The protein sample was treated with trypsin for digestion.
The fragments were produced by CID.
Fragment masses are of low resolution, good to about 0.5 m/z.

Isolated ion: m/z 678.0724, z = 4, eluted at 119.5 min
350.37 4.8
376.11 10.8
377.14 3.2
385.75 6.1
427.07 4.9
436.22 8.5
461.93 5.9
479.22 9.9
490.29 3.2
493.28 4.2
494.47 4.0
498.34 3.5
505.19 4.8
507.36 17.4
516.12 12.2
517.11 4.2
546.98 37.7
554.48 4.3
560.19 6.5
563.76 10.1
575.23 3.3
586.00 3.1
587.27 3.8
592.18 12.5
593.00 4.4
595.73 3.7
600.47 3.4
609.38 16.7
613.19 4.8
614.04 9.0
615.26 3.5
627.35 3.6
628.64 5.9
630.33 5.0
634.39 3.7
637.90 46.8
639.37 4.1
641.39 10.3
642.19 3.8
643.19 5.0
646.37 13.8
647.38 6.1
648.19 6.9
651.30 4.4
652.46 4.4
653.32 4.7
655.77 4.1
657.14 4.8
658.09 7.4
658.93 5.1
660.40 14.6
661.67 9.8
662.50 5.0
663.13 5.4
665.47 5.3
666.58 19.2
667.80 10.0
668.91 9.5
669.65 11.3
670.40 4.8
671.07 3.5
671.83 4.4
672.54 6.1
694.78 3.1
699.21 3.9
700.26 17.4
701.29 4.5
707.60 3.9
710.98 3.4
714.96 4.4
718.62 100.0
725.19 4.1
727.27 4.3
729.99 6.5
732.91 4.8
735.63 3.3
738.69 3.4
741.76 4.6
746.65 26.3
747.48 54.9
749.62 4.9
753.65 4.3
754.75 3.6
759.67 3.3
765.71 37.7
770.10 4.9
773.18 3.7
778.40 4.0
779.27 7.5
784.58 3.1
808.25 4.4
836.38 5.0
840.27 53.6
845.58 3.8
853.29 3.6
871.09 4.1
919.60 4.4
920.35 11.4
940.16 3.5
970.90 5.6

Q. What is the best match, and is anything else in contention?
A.
1) (+229.16)-HGC(+57.02)DATC(+57.02)WGPGPSGC(+57.02)LQTLLHR	0.98

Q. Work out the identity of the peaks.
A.
mz,ion
436.22,b6²⁺
516.12,b7²⁺
609.38,b8²⁺
637.90,b9²⁺
639.37,y5
641.39,y11²⁺
699.21,b4
718.62,y13²⁺
840.27,y15²⁺
920.35,y16²⁺

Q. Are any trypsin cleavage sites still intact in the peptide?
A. No missed cleavages.

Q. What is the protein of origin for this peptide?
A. Rabankyrin-5 (Ankfy1, Q810B6, Mus musculus), residues 710 to 731.

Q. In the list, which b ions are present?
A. b4, b6, b7, b8 and b9.

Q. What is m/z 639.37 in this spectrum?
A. m/z 639.37, ion y5, the last 5 residues (TLLHR), charge 1+.